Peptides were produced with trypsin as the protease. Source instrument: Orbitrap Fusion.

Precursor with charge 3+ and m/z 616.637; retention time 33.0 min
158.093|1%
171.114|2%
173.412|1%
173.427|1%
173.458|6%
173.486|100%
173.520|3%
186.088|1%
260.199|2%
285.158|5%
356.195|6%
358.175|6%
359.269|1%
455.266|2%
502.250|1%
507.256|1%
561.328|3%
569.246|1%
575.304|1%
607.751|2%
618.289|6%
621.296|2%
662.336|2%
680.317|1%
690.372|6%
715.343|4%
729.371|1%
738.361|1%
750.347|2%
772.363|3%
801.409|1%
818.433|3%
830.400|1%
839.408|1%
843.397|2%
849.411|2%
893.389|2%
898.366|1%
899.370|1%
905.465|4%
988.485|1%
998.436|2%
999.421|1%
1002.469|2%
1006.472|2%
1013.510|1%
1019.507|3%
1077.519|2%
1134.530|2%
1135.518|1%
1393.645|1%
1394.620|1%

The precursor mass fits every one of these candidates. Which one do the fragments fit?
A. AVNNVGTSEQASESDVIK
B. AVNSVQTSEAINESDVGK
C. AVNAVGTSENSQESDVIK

Option C, AVNAVGTSENSQESDVIK.

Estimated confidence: near certain, 99%
Fragment annotation: 260.199: y(2), 359.269: y(3), 561.328: y(5), 690.372: y(6), 818.433: y(7), 905.465: y(8), 1019.507: y(9), 618.289: y(11)²⁺, 1393.645: y(13), 839.408: y(16)²⁺, 171.114: b(2), 285.158: b(3), 356.195: b(4), 455.266: b(5), 801.409: y(7)-NH3, 830.400: y(16)-H2O²⁺
Further peaks fit a co-eluting peptide: SDSGKYC(cm)VVVENSTGSR [z=3] - 507.256: y(5), 621.296: y(6), 750.347: y(7), 849.411: y(8), 898.366: b(8)